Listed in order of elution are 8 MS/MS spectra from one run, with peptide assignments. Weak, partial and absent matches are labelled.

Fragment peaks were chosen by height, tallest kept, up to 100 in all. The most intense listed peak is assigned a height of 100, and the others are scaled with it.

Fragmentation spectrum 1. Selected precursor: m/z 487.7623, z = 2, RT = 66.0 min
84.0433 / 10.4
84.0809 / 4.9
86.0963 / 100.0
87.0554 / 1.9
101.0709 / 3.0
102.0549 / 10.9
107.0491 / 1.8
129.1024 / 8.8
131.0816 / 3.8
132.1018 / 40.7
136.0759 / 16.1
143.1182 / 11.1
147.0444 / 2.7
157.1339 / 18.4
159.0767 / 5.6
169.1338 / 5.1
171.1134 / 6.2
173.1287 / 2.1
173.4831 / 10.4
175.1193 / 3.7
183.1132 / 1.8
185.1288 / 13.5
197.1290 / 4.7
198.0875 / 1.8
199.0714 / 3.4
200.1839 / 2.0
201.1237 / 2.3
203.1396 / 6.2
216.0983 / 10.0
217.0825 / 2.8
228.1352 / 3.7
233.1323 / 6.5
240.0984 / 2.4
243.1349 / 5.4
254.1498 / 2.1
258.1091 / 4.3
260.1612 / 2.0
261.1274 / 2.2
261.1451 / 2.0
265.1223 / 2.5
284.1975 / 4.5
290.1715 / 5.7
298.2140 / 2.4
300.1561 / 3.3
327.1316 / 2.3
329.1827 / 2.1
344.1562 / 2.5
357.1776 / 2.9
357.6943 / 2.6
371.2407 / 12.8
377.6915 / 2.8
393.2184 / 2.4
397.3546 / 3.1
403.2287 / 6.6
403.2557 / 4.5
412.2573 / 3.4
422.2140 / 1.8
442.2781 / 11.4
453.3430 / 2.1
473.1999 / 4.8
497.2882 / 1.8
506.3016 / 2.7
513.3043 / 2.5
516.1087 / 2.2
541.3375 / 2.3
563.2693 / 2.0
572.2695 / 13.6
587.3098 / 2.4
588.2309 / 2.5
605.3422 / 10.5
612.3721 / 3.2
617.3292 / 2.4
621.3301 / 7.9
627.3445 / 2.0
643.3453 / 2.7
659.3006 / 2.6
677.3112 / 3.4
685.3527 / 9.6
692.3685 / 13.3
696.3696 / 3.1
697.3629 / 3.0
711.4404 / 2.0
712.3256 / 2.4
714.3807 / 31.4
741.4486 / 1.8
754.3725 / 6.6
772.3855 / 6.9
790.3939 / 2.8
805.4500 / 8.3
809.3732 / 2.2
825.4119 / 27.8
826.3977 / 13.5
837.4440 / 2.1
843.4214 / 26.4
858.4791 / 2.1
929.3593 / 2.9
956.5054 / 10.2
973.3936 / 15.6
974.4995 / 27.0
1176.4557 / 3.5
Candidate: SQQEVISAL (0.98)
Calculated monoisotopic mass: 973.5080 Da; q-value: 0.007
Assignments:
y1	132.1018
y2	203.1396
y3	290.1715
y4	403.2557
b2	216.0983
b3	344.1562
b4	473.1999
b5	572.2695
b6	685.3527
b7	772.3855
b8	843.4214
y2-18	185.1288
b2-18	198.0875
b2-17	199.0714
b3-17	327.1316
b7-18	754.3725
b8-18	825.4119
b8-17	826.3977
internal QEV	357.1776
Imm-E-18	84.0433
Imm-L/I	86.0963
Imm-Q	101.0709
Imm-E	102.0549

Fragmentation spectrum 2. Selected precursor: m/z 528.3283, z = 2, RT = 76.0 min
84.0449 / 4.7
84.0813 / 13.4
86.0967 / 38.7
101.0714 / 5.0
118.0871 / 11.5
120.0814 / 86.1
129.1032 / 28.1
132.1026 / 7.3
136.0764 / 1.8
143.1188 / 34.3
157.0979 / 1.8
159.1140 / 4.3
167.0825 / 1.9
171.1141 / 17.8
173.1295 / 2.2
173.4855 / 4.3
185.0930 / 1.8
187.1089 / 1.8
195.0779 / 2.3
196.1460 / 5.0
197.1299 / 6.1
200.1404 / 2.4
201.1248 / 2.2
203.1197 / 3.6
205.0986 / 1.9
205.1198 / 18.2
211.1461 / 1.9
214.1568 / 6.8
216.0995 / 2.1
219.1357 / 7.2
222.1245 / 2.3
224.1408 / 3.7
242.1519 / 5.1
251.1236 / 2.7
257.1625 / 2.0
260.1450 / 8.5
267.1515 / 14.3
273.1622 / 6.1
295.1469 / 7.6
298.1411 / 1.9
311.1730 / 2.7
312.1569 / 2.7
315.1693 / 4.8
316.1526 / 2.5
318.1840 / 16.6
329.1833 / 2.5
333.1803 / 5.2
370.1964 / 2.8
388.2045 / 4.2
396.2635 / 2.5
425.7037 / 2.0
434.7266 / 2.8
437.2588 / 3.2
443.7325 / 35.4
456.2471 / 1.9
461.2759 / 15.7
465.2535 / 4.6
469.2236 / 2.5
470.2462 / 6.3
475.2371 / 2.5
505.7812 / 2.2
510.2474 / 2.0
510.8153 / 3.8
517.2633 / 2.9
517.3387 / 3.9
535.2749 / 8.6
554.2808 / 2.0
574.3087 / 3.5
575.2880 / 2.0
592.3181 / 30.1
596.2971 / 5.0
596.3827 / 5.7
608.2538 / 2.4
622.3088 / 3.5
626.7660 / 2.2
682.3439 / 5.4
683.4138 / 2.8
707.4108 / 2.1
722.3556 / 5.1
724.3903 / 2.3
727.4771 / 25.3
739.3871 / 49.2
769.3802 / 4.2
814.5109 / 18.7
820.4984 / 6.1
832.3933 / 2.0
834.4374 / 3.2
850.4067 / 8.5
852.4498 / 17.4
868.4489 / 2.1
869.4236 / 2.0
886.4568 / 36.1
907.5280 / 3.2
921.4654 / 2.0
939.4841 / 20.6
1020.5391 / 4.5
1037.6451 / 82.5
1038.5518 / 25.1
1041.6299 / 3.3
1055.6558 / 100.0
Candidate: QLSPLKGLSL (0.75); alternatively something unlisted (0.25)
Assignments:
y1	132.1026
y2	219.1357
y5	517.3387
y7	727.4771
y8	814.5109
b2	242.1519
b3	329.1833
y2-18	201.1248
b2-18	224.1408
b3-18	311.1730
b3-17	312.1569
b7-17	707.4108
b8-17	820.4984
b9-17	907.5280
a1	101.0714
a2	214.1568
precursor	1055.6558
Imm-Q-17	84.0449
Imm-K-17	84.0813
Imm-L/I	86.0967

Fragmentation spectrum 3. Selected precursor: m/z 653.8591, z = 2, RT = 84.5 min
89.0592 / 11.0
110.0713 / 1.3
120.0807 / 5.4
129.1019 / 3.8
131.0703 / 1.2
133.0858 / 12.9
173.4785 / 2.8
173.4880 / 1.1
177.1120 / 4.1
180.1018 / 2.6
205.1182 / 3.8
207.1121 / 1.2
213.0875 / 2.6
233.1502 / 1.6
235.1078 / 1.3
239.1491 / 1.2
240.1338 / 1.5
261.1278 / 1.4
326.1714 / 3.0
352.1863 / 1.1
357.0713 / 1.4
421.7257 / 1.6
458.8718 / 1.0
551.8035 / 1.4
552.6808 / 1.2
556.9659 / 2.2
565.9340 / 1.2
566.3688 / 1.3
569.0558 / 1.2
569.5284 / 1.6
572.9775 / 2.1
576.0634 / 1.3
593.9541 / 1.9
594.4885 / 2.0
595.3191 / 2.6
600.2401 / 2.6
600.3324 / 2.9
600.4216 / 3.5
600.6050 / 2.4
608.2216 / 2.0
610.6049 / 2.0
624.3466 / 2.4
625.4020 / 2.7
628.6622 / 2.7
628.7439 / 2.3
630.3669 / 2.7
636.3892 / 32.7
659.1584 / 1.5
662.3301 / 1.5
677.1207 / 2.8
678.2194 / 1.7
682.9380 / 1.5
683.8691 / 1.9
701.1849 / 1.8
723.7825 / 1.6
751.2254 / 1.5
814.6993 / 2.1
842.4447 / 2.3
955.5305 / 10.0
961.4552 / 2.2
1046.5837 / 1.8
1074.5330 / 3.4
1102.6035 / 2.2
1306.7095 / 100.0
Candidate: LM(+15.99)QKLPDIFSV (0.90)
Calculated monoisotopic mass: 1305.7003 Da; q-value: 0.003
Assignments:
y2	205.1182
y3	352.1863
y9	1046.5837
b2	261.1278
b5	630.3669
b7	842.4447
b7^2+	421.7257
b8	955.5305
b9	1102.6035
b9^2+	551.8035
b10^2+	595.3191
b5-64	566.3688
precursor	1306.7095
Imm-F	120.0807

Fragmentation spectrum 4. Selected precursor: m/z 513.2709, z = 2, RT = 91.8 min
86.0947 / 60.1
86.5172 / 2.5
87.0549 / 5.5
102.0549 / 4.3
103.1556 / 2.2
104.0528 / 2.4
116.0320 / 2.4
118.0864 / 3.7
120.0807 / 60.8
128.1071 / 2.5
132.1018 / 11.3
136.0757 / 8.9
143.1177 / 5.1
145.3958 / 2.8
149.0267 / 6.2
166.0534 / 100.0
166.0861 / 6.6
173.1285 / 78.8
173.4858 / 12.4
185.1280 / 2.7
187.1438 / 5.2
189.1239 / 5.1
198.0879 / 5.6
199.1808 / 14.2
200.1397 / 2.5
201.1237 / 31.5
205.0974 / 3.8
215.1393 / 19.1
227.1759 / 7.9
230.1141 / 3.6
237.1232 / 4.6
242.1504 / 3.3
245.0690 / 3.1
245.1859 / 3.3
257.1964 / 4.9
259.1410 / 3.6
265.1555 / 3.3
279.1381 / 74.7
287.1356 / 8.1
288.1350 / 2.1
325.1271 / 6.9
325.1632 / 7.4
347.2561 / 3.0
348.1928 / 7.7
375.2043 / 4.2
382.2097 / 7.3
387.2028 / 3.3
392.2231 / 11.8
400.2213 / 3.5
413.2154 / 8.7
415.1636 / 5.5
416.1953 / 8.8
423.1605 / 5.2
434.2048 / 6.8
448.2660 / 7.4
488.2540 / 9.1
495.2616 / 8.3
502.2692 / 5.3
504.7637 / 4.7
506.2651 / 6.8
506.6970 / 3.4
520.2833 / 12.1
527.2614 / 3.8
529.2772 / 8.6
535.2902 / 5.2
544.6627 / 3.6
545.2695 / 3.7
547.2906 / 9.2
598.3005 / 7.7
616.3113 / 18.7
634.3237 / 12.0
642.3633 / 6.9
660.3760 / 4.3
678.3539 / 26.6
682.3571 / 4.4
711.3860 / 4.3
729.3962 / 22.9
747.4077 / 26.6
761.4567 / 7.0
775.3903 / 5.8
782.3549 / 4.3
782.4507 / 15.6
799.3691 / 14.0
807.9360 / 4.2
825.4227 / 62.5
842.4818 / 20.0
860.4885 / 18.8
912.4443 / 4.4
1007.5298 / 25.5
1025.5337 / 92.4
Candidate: SLFGTGAILM(+15.99) (0.95)
Calculated monoisotopic mass: 1024.5263 Da; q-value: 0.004
Assignments:
y1	166.0534
y2	279.1381
y3	392.2231
y5	520.2833
y7	678.3539
y8	825.4227
b2	201.1237
b3	348.1928
b5	506.2651
b7	634.3237
b8	747.4077
b9	860.4885
y1-64	102.0549
y2-64	215.1393
b4-18	387.2028
b5-18	488.2540
b6-18	545.2695
b7-18	616.3113
b8-18	729.3962
b9-18	842.4818
a2	173.1285
precursor-17^2+	504.7637
precursor	1025.5337
internal AI	185.1280
internal IL-28	199.1808
internal FG	205.0974
internal IL	227.1759
internal TGA	230.1141
internal GAI	242.1504
internal GTGA	287.1356
Imm-L/I	86.0947
Imm-M	104.0528
Imm-F	120.0807

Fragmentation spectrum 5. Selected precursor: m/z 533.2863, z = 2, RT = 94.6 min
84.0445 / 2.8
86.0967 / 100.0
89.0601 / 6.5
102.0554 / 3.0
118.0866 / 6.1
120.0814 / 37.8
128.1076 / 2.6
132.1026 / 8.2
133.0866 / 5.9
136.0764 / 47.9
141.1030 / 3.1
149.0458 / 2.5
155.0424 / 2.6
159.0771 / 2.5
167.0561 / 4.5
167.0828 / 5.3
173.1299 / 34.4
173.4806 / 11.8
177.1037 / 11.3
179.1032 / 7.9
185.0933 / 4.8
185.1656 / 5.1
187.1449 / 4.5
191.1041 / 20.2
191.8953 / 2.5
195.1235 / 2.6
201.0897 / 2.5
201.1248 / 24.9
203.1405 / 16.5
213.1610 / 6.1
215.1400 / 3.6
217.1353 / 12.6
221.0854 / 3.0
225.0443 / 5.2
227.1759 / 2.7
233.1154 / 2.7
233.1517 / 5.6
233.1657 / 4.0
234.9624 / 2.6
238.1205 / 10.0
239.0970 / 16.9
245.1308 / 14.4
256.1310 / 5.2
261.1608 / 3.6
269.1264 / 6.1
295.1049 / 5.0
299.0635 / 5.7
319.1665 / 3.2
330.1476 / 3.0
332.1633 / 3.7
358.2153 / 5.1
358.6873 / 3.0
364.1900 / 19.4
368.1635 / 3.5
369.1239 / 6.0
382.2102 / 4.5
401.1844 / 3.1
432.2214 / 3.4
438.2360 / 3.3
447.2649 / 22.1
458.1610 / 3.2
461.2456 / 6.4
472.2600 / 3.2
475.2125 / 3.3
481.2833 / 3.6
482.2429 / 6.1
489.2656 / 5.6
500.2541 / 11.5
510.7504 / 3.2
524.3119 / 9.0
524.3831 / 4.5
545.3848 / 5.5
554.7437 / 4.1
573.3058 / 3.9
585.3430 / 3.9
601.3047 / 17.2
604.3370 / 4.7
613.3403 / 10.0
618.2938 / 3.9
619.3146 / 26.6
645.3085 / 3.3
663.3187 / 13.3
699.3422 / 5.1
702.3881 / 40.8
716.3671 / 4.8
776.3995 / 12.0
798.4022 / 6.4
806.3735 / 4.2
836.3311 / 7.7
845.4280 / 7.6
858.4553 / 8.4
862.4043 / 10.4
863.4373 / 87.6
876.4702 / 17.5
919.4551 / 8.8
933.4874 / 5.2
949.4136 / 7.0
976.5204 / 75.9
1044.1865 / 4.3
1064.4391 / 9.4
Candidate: SLYPSAPFLA (0.95)
Calculated monoisotopic mass: 1064.5542 Da; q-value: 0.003
Assignments:
y2	203.1405
y4	447.2649
y7	702.3881
b2	201.1248
b3	364.1900
b4	461.2456
b6	619.3146
b7	716.3671
b8	863.4373
b9	976.5204
b6-18	601.3047
b8-18	845.4280
a2	173.1299
internal SA	159.0771
internal PS-18	167.0828
internal PS	185.0933
internal PF-28	217.1353
internal FL-28	233.1657
internal PSA-18	238.1205
internal PF	245.1308
internal PSA	256.1310
internal FL	261.1608
internal PFL	358.2153
internal PSAPF	500.2541
internal PSAPFL	613.3403
Imm-L/I	86.0967
Imm-F	120.0814
Imm-Y	136.0764

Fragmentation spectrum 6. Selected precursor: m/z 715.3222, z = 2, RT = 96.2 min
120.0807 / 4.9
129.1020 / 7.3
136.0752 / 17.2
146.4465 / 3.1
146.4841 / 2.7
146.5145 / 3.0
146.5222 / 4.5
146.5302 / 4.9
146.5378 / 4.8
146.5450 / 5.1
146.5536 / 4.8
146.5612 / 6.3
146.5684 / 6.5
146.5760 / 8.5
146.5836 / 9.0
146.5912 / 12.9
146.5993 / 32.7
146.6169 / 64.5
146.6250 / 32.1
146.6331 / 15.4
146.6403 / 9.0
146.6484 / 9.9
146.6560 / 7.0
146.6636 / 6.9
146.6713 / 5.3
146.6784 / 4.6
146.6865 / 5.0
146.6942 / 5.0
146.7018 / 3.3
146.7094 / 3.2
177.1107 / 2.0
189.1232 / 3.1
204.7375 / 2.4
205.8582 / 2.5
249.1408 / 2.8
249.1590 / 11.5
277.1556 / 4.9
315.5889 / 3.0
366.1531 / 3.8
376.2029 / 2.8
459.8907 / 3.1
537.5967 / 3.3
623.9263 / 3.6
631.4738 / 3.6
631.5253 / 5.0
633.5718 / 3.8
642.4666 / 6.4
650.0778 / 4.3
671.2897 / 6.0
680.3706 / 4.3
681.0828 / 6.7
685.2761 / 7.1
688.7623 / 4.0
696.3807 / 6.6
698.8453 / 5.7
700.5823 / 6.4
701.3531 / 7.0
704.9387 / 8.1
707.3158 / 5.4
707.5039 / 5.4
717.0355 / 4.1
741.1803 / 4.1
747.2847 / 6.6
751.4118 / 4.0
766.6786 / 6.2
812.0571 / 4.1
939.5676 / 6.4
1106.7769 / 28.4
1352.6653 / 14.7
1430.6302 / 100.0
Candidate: unassigned

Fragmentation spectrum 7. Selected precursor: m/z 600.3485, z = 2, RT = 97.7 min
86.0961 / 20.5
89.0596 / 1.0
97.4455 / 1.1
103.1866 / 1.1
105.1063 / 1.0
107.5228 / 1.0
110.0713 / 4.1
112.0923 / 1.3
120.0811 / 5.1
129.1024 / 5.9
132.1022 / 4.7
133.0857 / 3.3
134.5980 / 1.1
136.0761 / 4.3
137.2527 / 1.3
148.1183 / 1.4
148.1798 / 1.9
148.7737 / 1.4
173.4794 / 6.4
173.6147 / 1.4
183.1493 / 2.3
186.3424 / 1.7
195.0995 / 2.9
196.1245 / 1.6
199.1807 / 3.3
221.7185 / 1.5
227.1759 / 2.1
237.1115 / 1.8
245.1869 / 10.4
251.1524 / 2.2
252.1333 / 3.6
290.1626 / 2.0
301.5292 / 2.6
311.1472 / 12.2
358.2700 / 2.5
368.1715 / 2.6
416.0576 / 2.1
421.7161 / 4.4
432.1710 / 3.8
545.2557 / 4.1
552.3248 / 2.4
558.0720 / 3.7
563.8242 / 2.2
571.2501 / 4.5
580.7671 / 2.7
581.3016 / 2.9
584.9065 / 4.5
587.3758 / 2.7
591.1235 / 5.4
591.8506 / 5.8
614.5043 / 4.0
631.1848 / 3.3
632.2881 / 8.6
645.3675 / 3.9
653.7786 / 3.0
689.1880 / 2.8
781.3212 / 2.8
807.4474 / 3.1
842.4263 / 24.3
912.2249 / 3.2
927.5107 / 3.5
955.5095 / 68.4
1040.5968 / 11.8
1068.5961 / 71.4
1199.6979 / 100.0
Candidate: FM(+15.99)HLSPILLL (0.95)
Calculated monoisotopic mass: 1198.6784 Da; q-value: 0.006
Assignments:
y1	132.1022
y2	245.1869
y3	358.2700
b3	432.1710
b4	545.2557
b5	632.2881
b7	842.4263
b7^2+	421.7161
b8	955.5095
b9	1068.5961
y2-18	227.1759
b3-64	368.1715
a8	927.5107
a9	1040.5968
internal HL	251.1524
Imm-L/I	86.0961
Imm-H	110.0713
Imm-F	120.0811

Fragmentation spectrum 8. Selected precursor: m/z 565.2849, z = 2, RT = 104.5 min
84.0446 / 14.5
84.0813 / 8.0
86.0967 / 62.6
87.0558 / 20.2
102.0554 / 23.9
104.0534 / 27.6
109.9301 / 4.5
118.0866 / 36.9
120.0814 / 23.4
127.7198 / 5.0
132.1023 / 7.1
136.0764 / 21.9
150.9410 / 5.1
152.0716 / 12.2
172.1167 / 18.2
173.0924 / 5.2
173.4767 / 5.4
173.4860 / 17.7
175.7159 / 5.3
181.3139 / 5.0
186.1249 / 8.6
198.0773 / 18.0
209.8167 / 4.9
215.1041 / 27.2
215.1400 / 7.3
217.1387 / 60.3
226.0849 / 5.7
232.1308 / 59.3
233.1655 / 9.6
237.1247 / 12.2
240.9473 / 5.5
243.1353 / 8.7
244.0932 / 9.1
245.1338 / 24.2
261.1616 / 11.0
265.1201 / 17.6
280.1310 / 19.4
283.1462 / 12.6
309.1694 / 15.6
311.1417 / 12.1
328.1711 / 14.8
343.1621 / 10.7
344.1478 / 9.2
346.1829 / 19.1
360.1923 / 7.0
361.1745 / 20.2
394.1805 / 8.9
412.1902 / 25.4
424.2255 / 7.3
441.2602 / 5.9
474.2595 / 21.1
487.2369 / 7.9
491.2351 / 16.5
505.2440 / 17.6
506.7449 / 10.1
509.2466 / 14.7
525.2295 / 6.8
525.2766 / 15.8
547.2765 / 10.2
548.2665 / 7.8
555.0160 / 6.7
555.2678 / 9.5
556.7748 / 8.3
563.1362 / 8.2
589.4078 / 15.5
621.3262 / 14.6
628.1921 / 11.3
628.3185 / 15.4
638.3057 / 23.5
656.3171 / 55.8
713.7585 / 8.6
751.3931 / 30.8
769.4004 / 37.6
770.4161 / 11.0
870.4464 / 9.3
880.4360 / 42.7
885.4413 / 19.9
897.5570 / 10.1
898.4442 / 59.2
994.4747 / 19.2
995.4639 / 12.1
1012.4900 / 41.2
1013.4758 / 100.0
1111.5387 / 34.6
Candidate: MIPAENIENV (0.85); alternatively something unlisted (0.15)
Calculated monoisotopic mass: 1128.5485 Da; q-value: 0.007
Assignments:
y1	118.0866
y2	232.1308
y3	361.1745
y4	474.2595
y8	885.4413
b2	245.1338
b6	656.3171
b7	769.4004
b8	898.4442
b9	1012.4900
y2-17	215.1041
y3-18	343.1621
y3-17	344.1478
b6-18	638.3057
b7-18	751.3931
b8-18	880.4360
b9-18	994.4747
b9-17	995.4639
a2	217.1387
a6	628.3185
a8	870.4464
precursor-17^2+	556.7748
internal IE-28	215.1400
internal EN-18	226.0849
internal IE	243.1353
internal EN	244.0932
Imm-E-18	84.0446
Imm-L/I	86.0967
Imm-N	87.0558
Imm-E	102.0554
Imm-M	104.0534

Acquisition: Species of origin: Homo sapiens. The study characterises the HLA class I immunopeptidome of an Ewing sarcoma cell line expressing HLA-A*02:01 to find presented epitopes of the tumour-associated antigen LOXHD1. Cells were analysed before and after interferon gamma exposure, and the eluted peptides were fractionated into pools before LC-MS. Recorded for this sample: run type: fraction series; strain: SK-N-MC expressing HLA-A*02:01; material: cells; health: Ewing sarcoma; treatment: untreated; extract: HLA class I peptides (bb7.2 immunoprecipitation); fraction: 9. Which protease was used? None; the peptides were measured undigested. Spectrometer: Orbitrap Fusion.